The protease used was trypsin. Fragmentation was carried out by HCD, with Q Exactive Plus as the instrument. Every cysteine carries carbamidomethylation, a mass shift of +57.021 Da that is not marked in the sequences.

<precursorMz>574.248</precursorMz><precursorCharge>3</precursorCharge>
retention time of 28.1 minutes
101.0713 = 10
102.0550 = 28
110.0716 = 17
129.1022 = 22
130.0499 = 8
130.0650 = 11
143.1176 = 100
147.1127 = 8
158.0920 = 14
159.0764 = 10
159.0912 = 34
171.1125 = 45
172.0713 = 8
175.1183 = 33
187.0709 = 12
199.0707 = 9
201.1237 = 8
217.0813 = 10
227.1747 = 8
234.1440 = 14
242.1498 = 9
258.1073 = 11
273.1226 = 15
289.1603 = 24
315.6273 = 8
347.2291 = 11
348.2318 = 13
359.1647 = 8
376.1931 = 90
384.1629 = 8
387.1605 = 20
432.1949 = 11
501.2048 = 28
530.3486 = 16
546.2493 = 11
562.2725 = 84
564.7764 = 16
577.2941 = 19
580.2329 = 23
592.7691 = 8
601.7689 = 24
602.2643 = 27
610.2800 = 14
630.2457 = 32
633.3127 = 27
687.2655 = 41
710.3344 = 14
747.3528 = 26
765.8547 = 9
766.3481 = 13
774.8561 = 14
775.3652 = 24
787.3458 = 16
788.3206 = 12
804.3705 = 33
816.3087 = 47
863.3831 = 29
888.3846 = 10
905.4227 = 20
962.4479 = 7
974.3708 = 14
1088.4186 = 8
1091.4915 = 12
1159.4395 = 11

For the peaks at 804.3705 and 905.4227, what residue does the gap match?
Measured gap 101.0522 versus residue mass 101.0477: a match to threonine (T).

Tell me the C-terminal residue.
The residue is arginine (R).

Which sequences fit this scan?
RDDNEGETGNAWSGGR
Chance of being right: 99%

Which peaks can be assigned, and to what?
175.1183 y1; 289.1603 y3; 376.1931 y4; 562.2725 y5; 633.3127 y6; 747.3528 y7; 804.3705 y8; 905.4227 y9; 1091.4915 y11; 546.2493 y11 2+; 387.1605 b3; 501.2048 b4; 630.2457 b5; 315.6273 b5 2+; 687.2655 b6; 816.3087 b7; 974.3708 b9; 1088.4186 b10; 580.2329 b11 2+; 158.0920 y1-NH3; 273.1226 y5-NH3 2+; 787.3458 y8-NH3; 888.3846 y9-NH3; 601.7689 y12-H2O 2+; 359.1647 a3; 159.0764 internal TG; 172.0713 internal GN; 187.0709 internal EG; 102.0550 imm(E); 159.0912 imm(W)

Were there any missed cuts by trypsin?
1 (after R1).

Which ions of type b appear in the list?
b3, b4, b5, b6, b7, b9, b10 and b11.